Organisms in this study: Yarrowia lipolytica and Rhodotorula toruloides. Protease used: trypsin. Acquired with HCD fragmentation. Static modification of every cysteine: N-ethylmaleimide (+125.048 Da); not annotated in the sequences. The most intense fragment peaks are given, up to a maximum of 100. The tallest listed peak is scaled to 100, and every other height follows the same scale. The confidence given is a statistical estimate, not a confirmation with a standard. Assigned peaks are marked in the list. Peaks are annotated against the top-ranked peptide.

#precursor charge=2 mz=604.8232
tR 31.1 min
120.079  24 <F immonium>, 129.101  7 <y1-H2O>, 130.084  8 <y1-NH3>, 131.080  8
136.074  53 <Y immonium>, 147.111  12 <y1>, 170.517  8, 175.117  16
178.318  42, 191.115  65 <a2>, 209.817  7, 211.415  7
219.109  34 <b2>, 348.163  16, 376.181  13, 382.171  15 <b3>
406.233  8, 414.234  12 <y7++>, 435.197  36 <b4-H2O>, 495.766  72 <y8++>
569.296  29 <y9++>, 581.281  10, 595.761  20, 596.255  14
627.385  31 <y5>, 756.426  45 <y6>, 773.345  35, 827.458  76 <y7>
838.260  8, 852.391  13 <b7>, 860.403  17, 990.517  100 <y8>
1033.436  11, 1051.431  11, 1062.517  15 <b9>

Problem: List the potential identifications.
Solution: AFYAENRPLK - 0.99